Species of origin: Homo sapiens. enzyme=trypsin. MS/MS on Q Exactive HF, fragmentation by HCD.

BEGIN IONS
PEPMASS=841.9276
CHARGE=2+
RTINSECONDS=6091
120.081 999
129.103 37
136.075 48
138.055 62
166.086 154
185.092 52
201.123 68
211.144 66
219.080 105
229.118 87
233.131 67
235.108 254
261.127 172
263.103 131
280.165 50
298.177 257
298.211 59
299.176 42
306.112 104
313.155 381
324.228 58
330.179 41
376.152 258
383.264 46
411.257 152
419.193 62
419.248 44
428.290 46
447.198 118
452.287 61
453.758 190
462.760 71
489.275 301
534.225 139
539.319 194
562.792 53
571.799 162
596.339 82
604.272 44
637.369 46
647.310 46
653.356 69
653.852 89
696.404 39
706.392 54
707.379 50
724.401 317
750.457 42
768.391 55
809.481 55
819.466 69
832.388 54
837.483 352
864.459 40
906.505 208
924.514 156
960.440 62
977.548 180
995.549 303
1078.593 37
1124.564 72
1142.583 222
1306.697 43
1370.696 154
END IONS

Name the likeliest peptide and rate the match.
SPLLQGGALSAM[+15.9949]LDFF
Assignment confidence: 0.98

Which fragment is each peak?
mz,ion
120.08,F immonium
166.09,y1
185.09,b2
201.12,int LS
211.14,int PL
219.08,int AM[+15.9949]
229.12,int LD
233.13,int M[+15.9949]L-CO
235.11,int DF-CO
261.13,int M[+15.9949]L
263.10,int DF
280.17,b3-H2O
298.18,b3
306.11,int SAM[+15.9949]
313.16,y2
324.23,int PLL
376.15,int M[+15.9949]LD
383.26,a4
411.26,b4
419.19,int LSAM[+15.9949]
452.29,int PLLQ
539.32,b5
596.34,b6
653.36,b7
696.40,a8
706.39,b8-H2O
707.38,b8-NH3
724.40,b8
809.48,a9
819.47,b9-H2O
837.48,b9
906.51,b10-H2O
924.51,b10
977.55,b11-H2O
995.55,b11
1078.59,b12-CH4SO
1124.56,b12-H2O
1142.58,b12
1306.70,b14-CH4SO
1370.70,b14

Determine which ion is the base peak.
m/z 120.081 is labelled F immonium, which refers to the immonium ion of phenylalanine.

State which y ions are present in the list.
y1 and y2.

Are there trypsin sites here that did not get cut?
The peptide contains none.